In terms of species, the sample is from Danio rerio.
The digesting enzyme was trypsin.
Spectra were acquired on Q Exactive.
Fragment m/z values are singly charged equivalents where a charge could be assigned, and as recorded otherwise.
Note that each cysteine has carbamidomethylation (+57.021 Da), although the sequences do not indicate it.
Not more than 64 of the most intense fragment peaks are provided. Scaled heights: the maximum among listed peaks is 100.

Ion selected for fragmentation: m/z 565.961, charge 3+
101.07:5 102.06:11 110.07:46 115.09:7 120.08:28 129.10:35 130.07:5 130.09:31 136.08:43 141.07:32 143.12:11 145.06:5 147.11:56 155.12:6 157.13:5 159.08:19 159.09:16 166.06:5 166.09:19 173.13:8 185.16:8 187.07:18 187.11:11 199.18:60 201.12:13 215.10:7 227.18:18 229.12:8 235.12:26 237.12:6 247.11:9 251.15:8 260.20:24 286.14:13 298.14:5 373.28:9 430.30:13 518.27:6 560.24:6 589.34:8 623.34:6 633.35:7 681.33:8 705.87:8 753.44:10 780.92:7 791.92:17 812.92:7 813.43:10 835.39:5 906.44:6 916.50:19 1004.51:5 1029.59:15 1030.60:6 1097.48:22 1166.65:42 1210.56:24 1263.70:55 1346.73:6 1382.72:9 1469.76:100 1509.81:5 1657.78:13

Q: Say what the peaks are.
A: y1 +K 147.11, y2 +L 260.20, y3 +L 373.28, y4 +G 430.30, y6 +WH 753.44, y7 +Y 916.50, y8 +L 1029.59, y9 +H 1166.65, y10 +P 1263.70, y11++ +M(+15.99) 705.87, y12 +V 1509.81, y13++ +D 812.92, b2 +AD 187.07, b3 +V 286.14, y1-H2O 129.10, y1-NH3 130.09, y11-CH4SO 1346.73, y13-CH4SO++ 780.92, a2 159.08, internal DV-CO 187.11, internal LL-CO 199.18, internal DV 215.10, internal LL 227.18, internal PH 235.12, internal VM(+15.99) 247.11, internal HL 251.15, imm H 110.07, imm Y 136.08, imm W 159.09

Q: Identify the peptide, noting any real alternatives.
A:
1. ADVM(+15.99)PHLYWHGLLK (99%)

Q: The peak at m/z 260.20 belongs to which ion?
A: It is y2 at m/z 260.20: the last 2 residues (LK), charge 1+.

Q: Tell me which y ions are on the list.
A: y1, y2, y3, y4, y6, y7, y8, y9, y10, y11, y12 and y13.

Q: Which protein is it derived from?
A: Sulfide:quinone oxidoreductase, mitochondrial (sqor, F1QYT2), residues 452 to 465.

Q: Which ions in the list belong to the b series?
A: b2 and b3.